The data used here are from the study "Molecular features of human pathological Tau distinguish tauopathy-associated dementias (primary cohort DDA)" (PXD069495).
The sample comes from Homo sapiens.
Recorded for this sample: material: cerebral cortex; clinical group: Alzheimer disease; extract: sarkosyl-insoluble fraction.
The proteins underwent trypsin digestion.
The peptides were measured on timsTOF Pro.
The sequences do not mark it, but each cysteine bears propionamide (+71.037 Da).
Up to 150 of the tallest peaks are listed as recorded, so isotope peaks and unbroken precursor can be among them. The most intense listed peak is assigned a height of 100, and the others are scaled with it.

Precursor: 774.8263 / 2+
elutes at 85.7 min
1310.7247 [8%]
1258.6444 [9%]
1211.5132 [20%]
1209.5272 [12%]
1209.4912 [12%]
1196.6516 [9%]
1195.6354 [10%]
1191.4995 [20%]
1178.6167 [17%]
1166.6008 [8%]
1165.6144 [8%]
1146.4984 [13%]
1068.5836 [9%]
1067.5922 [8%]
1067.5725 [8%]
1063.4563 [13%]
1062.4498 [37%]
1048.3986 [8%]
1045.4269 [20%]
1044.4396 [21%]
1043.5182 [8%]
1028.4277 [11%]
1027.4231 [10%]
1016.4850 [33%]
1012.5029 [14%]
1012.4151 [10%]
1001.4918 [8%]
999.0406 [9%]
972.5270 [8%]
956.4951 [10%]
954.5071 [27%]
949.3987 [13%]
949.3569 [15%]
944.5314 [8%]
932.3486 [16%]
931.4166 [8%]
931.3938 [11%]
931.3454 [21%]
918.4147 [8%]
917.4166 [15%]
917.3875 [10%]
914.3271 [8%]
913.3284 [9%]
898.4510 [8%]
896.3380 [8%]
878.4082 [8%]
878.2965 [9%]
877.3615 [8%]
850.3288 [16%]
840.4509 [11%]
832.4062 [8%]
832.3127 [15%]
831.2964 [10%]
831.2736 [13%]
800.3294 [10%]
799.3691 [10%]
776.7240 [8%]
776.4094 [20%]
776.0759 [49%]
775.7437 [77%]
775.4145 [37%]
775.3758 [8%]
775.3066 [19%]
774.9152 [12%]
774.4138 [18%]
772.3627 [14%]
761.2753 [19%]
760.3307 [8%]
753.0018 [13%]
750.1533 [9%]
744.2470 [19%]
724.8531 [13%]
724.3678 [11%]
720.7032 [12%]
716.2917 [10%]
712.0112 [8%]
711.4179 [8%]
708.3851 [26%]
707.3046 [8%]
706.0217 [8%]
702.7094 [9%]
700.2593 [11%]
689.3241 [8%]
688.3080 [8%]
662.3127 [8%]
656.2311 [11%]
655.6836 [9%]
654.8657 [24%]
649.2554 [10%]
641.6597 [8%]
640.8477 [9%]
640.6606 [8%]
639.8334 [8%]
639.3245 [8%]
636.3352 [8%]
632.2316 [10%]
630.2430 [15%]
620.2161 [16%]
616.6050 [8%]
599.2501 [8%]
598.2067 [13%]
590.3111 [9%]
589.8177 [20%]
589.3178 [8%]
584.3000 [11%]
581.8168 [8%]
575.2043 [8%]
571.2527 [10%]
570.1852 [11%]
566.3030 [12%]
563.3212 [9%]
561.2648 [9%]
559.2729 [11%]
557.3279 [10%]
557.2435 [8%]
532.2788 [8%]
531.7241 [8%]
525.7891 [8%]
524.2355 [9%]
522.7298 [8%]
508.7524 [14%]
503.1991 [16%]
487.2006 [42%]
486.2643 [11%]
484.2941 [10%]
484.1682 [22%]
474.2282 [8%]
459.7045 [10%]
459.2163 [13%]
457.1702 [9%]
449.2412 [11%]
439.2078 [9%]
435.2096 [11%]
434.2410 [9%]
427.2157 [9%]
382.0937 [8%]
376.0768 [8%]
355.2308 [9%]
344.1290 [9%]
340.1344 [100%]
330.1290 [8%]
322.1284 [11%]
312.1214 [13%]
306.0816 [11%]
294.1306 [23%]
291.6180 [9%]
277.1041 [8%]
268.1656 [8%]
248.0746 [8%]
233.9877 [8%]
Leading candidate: MEGNAEESTLFCF (confidence 99%)
Precursor error: +7.0 ppm
Backbone bonds with an ion: 6 of 12
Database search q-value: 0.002
Protein's organism: Homo sapiens
Observed mass: 1547.638 Da
Residues whose order the peaks leave open: M1-A5, S8-T9, C12-F13
Fragment ions:
312.1214,int(AEE-H2O)
330.1290,int(AEE)
340.1344,y2
435.2096,int(LFC)
449.2412,int(STLF)
487.2006,y3
503.1991,b5
632.2316,b6
744.2470,b7-NH3
761.2753,b7
831.2736,b8-NH3
917.4166,y7
918.4147,y7 isotope
931.3454,b9-H2O
932.3486,b9-H2O isotope
949.3569,b9
1028.4277,y8-H2O
1044.4396,b10-H2O
1045.4269,b10-NH3
1062.4498,b10
1063.4563,b10 isotope
1191.4995,b11-H2O
1209.5272,b11